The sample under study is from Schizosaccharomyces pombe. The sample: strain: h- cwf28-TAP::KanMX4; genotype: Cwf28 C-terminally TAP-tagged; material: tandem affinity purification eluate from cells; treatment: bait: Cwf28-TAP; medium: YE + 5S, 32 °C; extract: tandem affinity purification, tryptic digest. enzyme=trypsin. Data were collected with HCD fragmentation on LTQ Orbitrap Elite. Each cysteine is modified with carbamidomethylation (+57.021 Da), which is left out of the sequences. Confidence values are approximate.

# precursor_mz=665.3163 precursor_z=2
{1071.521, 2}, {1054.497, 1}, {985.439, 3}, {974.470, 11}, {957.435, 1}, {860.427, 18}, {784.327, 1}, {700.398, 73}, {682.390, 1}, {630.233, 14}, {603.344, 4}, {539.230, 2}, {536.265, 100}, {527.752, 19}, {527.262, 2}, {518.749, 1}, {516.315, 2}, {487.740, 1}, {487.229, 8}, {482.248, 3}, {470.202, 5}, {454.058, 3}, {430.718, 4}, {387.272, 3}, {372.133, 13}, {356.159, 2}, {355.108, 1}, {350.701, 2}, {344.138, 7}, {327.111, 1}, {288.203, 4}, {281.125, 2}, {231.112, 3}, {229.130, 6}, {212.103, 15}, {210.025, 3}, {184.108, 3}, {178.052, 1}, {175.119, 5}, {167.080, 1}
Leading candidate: [Gln->pyro-Glu]-QFPNCPSEVIR (prob. 0.99)
Modifications: cyclisation to pyroglutamate on the N-terminus
Error: -0.2 ppm
From protein: Pre-mRNA-splicing factor brr2 (brr2, Q9UT24)
Measured neutral mass: 1328.618 Da
Stretches of unproven order: Q1-F2
Assigned peaks:
{1071.521, 2} y9+, {1054.497, 1} y9-NH3+, {985.439, 3} none, {974.470, 11} y8+, {957.435, 1} y8-NH3+, {860.427, 18} y7+, {784.327, 1} none, {700.398, 73} y6+, {682.390, 1} y6-H2O+, {630.233, 14} b5+, {603.344, 4} y5+, {539.230, 2} none, {536.265, 100} y9++, {527.752, 19} y9-NH3++, {527.262, 2} y9-H2O++, {518.749, 1} none, {516.315, 2} y4+, {487.740, 1} y8++, {487.229, 8} none, {482.248, 3} none, {470.202, 5} b4+, {454.058, 3} none, {430.718, 4} y7++, {387.272, 3} y3+, {372.133, 13} internal PNC, {356.159, 2} b3+, {355.108, 1} none, {350.701, 2} y6++, {344.138, 7} none, {327.111, 1} none, {288.203, 4} y2+, {281.125, 2} none, {231.112, 3} a2+, {229.130, 6} none, {212.103, 15} internal PN, {210.025, 3} none, {184.108, 3} internal PN-CO, {178.052, 1} none, {175.119, 5} y1+, {167.080, 1} none